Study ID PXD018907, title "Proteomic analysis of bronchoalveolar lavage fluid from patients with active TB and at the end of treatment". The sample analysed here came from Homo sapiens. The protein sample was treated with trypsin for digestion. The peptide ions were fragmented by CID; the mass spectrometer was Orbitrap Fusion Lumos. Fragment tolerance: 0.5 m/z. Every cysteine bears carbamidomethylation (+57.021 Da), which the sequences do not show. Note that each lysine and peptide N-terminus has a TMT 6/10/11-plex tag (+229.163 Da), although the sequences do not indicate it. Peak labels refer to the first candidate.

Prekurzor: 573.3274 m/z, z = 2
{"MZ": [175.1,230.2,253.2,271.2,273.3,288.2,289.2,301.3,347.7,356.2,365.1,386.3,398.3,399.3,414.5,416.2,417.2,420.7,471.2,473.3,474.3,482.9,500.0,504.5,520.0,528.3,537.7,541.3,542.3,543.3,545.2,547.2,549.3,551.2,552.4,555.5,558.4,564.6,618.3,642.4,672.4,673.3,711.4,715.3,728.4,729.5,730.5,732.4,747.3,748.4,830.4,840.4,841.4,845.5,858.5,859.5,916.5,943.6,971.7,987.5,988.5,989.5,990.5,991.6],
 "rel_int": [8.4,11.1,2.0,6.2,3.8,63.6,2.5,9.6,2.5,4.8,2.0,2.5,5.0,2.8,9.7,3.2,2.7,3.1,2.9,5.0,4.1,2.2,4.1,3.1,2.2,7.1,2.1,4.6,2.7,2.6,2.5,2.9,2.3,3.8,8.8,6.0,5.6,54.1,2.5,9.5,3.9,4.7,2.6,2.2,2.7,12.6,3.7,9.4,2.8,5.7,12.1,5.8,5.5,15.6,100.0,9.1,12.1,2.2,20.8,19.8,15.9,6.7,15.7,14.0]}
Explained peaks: 175.1 -> y1 +R; 288.2 -> y2 +I; 417.2 -> y3 +E; 618.3 -> y5 +NS; 732.4 -> y6 +N; 845.5 -> y7 +I; 301.3 -> b1 +A; 528.3 -> b3 +IN; 642.4 -> b4 +N; 729.5 -> b5 +S; 858.5 -> b6 +E; 971.7 -> b7 +I; 271.2 -> y2-NH3; 715.3 -> y6-NH3; 711.4 -> b5-H2O; 840.4 -> b6-H2O; 273.3 -> a1; 386.3 -> a2; 830.4 -> a6; 943.6 -> a7; 414.5 -> y7-H2O^2 or b2; 564.6 -> prec-H2O^2; 730.5 -> b5+i; 859.5 -> b6+i
First choice: AINNSEIR
Estimated confidence: 99%
Theoretical neutral mass: 1144.6403 Da | Share of listed intensity explained: 63% | Source protein: Leukotriene A-4 hydrolase (LTA4H, P09960) | Location: 529-536 | Precursor neutral mass: 1144.640 Da